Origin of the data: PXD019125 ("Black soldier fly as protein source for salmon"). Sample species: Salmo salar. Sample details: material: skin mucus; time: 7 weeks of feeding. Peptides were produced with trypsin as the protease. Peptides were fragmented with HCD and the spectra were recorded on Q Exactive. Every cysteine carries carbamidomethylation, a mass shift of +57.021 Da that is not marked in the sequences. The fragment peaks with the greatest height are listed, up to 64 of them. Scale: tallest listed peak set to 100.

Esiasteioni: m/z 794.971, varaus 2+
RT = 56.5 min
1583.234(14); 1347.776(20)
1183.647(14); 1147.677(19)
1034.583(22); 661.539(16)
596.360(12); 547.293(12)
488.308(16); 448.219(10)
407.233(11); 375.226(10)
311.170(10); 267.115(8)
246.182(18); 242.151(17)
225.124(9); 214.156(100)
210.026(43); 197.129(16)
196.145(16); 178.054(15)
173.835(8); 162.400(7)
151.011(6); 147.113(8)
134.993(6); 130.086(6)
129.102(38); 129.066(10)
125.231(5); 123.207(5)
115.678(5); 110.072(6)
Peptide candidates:
#1 QISLLGNYLVIEVK | 99%
Molecular formula: C74H125N17O21 | Theoretical neutral mass: 1587.9236 Da | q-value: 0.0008 | Precursor neutral mass: 1587.927 Da | Residues whose order the peaks leave open: Q1-I2, S3-L4, G6-V10
Peak assignments: 147.113 is y1 | 246.182 is y2 | 375.226 is y3 | 488.308 is y4 | 1034.583 is y9 | 1147.677 is y10 | 1347.776 is y12 | 242.151 is b2 | 129.102 is y1-H2O | 130.086 is y1-NH3 | 225.124 is b2-NH3 | 311.170 is b3-H2O | 214.156 is a2 | 448.219 is LGNY internal